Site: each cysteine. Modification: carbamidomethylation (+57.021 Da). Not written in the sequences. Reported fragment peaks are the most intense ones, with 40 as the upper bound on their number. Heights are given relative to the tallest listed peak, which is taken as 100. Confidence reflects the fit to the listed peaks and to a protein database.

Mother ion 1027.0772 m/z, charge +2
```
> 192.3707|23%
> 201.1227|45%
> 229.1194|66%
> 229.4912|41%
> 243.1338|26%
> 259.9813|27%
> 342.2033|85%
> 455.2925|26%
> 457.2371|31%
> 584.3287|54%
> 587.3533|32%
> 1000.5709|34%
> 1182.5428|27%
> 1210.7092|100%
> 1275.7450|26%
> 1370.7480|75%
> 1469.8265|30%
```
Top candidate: DILLEVCPISNVLLNNVK - 0.90
Mods: only the fixed ones | Molecular formula: C91H157N23O28S | Monoisotopic mass: 2052.1289 Da | Explained intensity: 81% | Bonds covered: 8 of 17 | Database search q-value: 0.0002 | Observed mass: 2052.140 Da
What each peak is:
201.1227	a2
229.1194	b2
243.1338	int LE
342.2033	b3
455.2925	b4
457.2371	y4-NH3
584.3287	b5
587.3533	y5
1000.5709	y9
1210.7092	y11
1370.7480	y12
1469.8265	y13

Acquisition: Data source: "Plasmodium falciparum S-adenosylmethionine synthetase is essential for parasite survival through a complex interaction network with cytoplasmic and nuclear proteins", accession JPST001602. Sample details: organism: Plasmodium falciparum; strain: NF54; extract: streptavidin pull-down of biotinylated proteins; method: nanoLC-MS/MS Orbitrap Exploris 480 DDA positive mode. Digestion was done with trypsin. Precursor fragmentation: HCD.